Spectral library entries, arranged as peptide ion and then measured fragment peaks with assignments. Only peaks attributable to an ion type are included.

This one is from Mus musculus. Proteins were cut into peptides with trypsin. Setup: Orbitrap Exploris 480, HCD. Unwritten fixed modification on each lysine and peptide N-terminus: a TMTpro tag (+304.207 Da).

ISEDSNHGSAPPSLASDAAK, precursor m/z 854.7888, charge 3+
195.089 [0.08] "internal HG"
282.147 [0.15] "internal PPS"
305.216 [0.10] "cleaved tag"
395.232 [0.14] "internal PPSL"
418.301 [0.18] "b1"
451.323 [0.35] "y1"
466.269 [0.14] "internal PPSLA"
505.335 [0.06] "b2"
522.361 [0.31] "y2"
544.275 [0.28] "b7 2+"
564.272 [0.07] "b8-NH3 2+"
572.785 [0.43] "b8 2+"
582.337 [0.10] "y9 2+"
593.399 [0.45] "y3"
607.296 [0.49] "b9-H2O 2+"
616.302 [0.65] "b9 2+"
621.858 [0.07] "y10-H2O 2+"
630.864 [1.00] "y10 2+"
634.378 [0.10] "b3"
642.815 [0.40] "b10-H2O 2+"
651.820 [0.35] "b10 2+"
700.347 [0.09] "b11 2+"
708.426 [0.20] "y4"
749.406 [0.38] "b4"
795.458 [0.48] "y5"
836.439 [0.12] "b5"
866.497 [0.42] "y6"
922.487 [0.11] "a6"
932.471 [0.09] "b6-H2O"
950.482 [0.70] "b6"
979.581 [0.16] "y7"
1059.542 [0.08] "a7"
1066.614 [0.17] "y8"
1087.541 [0.15] "b7"
1144.567 [0.11] "b8"
1163.668 [0.38] "y9"
1203.604 [0.13] "a9"
1213.586 [0.13] "b9-H2O"
1231.596 [0.26] "b9"
1260.721 [0.68] "y10"
1274.638 [0.15] "a10"
1284.626 [0.13] "b10-H2O"
1302.633 [0.34] "b10"
1331.757 [0.05] "y11"
Probability: 99%

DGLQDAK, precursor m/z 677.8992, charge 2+
305.216 [0.57] "cleaved tag"
420.244 [0.48] "b1"
451.323 [1.00] "y1"
477.266 [0.15] "b2"
522.361 [0.99] "y2"
562.355 [0.23] "a3"
590.351 [0.26] "b3"
637.388 [0.36] "y3"
718.411 [0.23] "b4"
765.449 [0.18] "y4"
833.438 [0.80] "b5"
904.475 [0.26] "b6"
935.554 [0.42] "y6"
Probability: 99%

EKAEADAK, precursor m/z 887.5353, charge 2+
305.216 [0.38] "cleaved tag"
434.259 [0.19] "b1"
451.323 [0.30] "y1"
522.360 [0.95] "y2"
626.860 [0.18] "b6 2+"
637.388 [0.15] "y3"
708.426 [0.21] "y4"
819.456 [0.18] "y5-H2O"
837.472 [0.25] "y5"
838.570 [0.12] "a2"
866.563 [0.51] "b2"
878.533 [0.16] "precursor-H2O 2+"
879.033 [0.25] "precursor-H2O 2+ 13C"
908.508 [0.20] "y6"
937.605 [0.26] "b3"
1066.648 [0.34] "b4"
1137.687 [0.20] "b5"
1252.711 [1.00] "b6"
1323.746 [0.26] "b7"
Probability: 99%

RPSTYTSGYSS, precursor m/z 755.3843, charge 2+
136.077 [1.00] "imm(Y)"
175.072 [0.11] "y2-H2O"
193.083 [0.29] "y2"
305.216 [0.07] "cleaved tag"
308.126 [0.07] "internal SGY"
461.319 [0.11] "b1"
497.273 [0.06] "b6-NH3 2+"
505.787 [0.05] "b6 2+"
540.297 [0.06] "b7-H2O 2+"
549.303 [0.17] "b7 2+"
577.814 [0.53] "b8 2+"
659.346 [0.31] "b9 2+"
702.862 [0.23] "b10 2+"
729.425 [0.15] "b4-NH3"
746.377 [0.08] "precursor-H2O 2+"
881.523 [0.08] "a5"
892.493 [0.06] "b5-NH3"
909.519 [0.05] "b5"
1126.625 [0.22] "a8"
1137.597 [0.07] "b8-NH3"
1154.621 [0.44] "b8"
1289.689 [0.25] "a9"
1317.687 [0.08] "b9"
Probability: 99%

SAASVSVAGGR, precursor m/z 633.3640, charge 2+
157.109 [0.19] "y1-H2O"
158.094 [0.25] "y1-NH3"
175.120 [0.95] "y1"
272.137 [0.57] "y3-NH3"
305.216 [0.49] "cleaved tag"
343.175 [0.28] "y4-NH3"
360.201 [0.26] "y4"
392.249 [0.45] "b1"
459.270 [0.25] "y5"
463.287 [0.36] "b2"
534.325 [1.00] "b3"
621.356 [0.74] "b4"
624.357 [0.22] "precursor-H2O 2+"
624.862 [0.25] "precursor-H2O 2+ 13C"
720.428 [0.29] "b5"
732.403 [0.25] "y8"
789.447 [0.37] "b6-H2O"
803.442 [0.40] "y9"
807.458 [0.65] "b6"
874.480 [0.60] "y10"
906.532 [0.27] "b7"
977.562 [0.24] "b8"
Probability: 99%

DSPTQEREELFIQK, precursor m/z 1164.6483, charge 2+
305.216 [0.32] "cleaved tag"
420.244 [0.51] "b1"
451.323 [0.66] "y1"
507.277 [0.25] "b2"
579.382 [0.46] "y2"
683.908 [0.10] "y8 2+"
692.467 [0.24] "y3"
818.916 [0.14] "b11 2+"
839.536 [0.13] "y4"
911.512 [0.08] "y12 2+"
952.623 [0.10] "y5"
955.029 [1.00] "y13 2+"
962.480 [0.14] "b6"
1155.642 [0.08] "precursor-H2O 2+"
1156.137 [0.73] "precursor-NH3 2+"
1210.702 [0.08] "y7"
1247.630 [0.11] "b8"
1359.648 [0.08] "b9-NH3"
1366.808 [0.12] "y8"
1367.820 [0.13] "y8 13C"
1376.674 [0.23] "b9"
1472.733 [0.11] "b10-NH3"
1608.826 [0.09] "a11"
1619.797 [0.11] "b11-NH3"
1636.830 [0.12] "b11"
1721.915 [0.21] "a12"
1732.884 [0.09] "b12-NH3"
1749.917 [0.34] "b12"
1822.015 [0.22] "y12"
1877.969 [0.17] "b13"
1878.973 [0.24] "b13 13C"
1909.047 [0.40] "y13"
Probability: 99%